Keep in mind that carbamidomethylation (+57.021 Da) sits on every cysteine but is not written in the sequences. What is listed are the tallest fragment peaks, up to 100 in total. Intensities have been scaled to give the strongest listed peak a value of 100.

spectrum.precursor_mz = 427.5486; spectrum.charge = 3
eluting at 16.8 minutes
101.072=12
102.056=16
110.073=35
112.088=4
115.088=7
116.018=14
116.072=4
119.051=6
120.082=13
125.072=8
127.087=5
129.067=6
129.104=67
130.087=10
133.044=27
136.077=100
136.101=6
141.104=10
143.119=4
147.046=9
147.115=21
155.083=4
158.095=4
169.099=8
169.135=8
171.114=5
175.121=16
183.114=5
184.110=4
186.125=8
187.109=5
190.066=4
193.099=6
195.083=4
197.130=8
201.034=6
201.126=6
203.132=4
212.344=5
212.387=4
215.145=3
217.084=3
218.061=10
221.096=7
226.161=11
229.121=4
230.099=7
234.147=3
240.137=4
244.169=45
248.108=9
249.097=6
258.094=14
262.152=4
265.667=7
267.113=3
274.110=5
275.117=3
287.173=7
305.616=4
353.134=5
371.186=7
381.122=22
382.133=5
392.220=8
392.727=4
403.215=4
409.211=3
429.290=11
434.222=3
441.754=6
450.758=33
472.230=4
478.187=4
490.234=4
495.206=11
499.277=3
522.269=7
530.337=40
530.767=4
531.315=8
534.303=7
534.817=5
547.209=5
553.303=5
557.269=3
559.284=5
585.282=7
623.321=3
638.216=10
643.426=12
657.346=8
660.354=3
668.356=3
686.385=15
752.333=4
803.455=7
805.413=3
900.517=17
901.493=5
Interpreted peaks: y1 = 147.12; y2 = 244.17; y4 = 429.29; y4²⁺ = 215.15; y5 = 530.34; y5²⁺ = 265.67; y6 = 643.43; y7 = 803.46; y8 = 900.52; y8²⁺ = 450.76; y9²⁺ = 530.77; y10²⁺ = 559.28; b2 = 221.10; b3 = 381.12; b4 = 478.19; b5 = 638.22; y1-H2O = 129.10; y1-NH3 = 130.09; y8-H2O²⁺ = 441.75; y9-NH3²⁺ = 522.27; a2 = 193.10; a3 = 353.13; int. TGK = 287.17; int. PCIT = 472.23; int. PCITGK = 657.35; imm(C(cam)) = 133.04; imm(Y) = 136.08
Candidate: YGCPCITGKPK
P(correct): 0.99
Modifications: only the fixed ones | Theoretical neutral mass: 1279.6053 Da | Mass error: +14.5 ppm | Bonds covered: 9 of 10 | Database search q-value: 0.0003 | Protein's organism: Homo sapiens

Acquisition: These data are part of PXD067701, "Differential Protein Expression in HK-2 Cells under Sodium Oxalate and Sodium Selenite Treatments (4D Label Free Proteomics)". The origin of the sample is Homo sapiens. Experimental condition: strain: HK-2; material: cells; treatment: sodium oxalate. Proteins were digested with trypsin. Fragmentation by HCD; spectra measured on Q Exactive.